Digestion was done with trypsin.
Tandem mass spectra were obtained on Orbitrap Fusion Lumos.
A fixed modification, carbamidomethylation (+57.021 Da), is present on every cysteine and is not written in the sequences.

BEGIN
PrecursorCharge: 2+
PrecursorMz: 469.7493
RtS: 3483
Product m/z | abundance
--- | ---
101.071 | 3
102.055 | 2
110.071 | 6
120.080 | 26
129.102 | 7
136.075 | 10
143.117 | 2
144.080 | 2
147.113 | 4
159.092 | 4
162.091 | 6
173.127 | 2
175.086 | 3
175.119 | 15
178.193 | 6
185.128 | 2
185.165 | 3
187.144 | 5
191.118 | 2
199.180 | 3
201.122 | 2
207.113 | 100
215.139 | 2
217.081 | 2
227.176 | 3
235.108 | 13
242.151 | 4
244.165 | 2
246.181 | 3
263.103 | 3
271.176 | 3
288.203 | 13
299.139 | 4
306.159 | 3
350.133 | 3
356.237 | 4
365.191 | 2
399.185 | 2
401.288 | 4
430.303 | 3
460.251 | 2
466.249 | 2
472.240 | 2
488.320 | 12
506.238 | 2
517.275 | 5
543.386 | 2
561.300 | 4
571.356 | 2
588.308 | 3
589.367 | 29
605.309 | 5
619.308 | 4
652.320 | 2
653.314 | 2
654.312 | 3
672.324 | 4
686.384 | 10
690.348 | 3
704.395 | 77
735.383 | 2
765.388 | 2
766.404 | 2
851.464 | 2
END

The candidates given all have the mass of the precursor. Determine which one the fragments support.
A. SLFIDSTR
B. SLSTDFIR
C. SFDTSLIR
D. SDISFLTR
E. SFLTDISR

The peptide is SFDTSLIR (C). Match counts for b and y ions: 3 for A, 4 for B, 9 for C, 2 for D and 4 for E.

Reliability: high
Assignments: 120.08 [imm F] | 173.13 [internal SL-CO] | 175.12 [y1] | 199.18 [internal LI-CO] | 201.12 [internal SL] | 207.11 [a2] | 217.08 [internal DT] | 227.18 [internal LI] | 235.11 [b2] | 263.10 [internal FD] | 271.18 [y2-NH3] | 288.20 [y2] | 350.13 [b3] | 401.29 [y3] | 488.32 [y4] | 571.36 [y5-H2O] | 589.37 [y5] | 686.38 [y6-H2O] | 704.40 [y6] | 851.46 [y7]
Likely also present: VQHITDATLAIVK, 3+, precursor 470.28. Ions: 147.11 [y1] | 246.18 [y2] | 365.19 [b3] | 430.30 [y4] | 543.39 [y5] | 765.39 [b7]